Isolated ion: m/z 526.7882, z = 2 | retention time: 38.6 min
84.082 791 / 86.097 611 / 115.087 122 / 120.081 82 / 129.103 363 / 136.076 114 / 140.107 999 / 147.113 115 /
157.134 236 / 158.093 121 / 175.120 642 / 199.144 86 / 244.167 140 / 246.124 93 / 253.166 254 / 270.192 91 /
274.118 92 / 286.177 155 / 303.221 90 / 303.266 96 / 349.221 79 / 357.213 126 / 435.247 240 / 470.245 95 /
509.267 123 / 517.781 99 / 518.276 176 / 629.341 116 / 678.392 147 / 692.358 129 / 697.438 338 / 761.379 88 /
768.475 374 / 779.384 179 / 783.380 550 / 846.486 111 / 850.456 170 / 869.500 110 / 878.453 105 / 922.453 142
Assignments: y1 175.12; y7 783.38; y8++ 470.25; b2 270.19; b6 692.36; b7 779.38; b8 878.45; y1-NH3 158.09; y8-NH3 922.45; b2-NH3 253.17; b7-H2O 761.38; a8 850.46; p-H2O++ 517.78; p-NH3++ 518.28; imm(L/I) 86.10; imm(Y) 136.08
Potential peptides:
* IRGMAYSVR - very strong
PTMs: none
Chemical formula: C45H77N15O12S
Precursor error: +2.1 ppm
Share of listed intensity explained: 41%
From protein: RNA 3'-terminal phosphate cyclase-like protein (RCL1, Q9Y2P8)
Protein's organism: Homo sapiens
Stretches of unproven order: G3-Y6

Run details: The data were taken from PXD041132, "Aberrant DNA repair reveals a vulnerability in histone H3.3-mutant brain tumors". Taxonomy: Homo sapiens. Experimental condition: strain: U2OS; material: cells (histone gel bands from total extract). Proteolysis: trypsin. MS instrument: Q Exactive HF | fragmentation: HCD.